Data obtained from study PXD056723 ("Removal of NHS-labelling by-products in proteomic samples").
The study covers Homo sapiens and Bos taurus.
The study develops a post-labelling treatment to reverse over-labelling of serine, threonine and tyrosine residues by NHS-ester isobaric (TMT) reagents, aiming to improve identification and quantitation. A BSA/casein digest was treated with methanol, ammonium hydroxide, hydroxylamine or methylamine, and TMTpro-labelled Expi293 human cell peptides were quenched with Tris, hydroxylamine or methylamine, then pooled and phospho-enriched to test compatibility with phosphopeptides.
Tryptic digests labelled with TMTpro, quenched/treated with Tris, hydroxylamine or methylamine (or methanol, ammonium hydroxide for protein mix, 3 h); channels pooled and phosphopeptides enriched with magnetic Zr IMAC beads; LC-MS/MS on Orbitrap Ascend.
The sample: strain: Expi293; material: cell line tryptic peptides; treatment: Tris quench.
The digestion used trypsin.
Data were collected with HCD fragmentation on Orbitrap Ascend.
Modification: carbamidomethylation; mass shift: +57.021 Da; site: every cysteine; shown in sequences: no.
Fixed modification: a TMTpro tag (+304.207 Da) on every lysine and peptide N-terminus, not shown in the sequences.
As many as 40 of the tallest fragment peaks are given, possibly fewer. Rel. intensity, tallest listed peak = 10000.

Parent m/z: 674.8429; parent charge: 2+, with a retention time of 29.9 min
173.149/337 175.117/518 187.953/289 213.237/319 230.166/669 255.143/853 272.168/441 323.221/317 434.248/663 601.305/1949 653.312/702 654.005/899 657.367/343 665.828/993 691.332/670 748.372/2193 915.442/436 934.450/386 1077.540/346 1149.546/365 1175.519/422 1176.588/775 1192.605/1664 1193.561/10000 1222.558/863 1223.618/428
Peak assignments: {"175.12": "y1 +R", "272.17": "y2 +P", "601.31": "y5 +PMT", "434.25": "b1 +E", "748.37": "b4 +QGE", "255.14": "y2-17", "665.83": "precursor-18(2+)"}
Candidate: EQGEPMTPR
How sure: near certain, 99%
Chemical formula: C50[13C]7H94N14[15N]2O19S | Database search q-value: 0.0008 | Measured neutral mass: 1347.671 Da | Residues whose order the peaks leave open: Q2-E4, P5-T7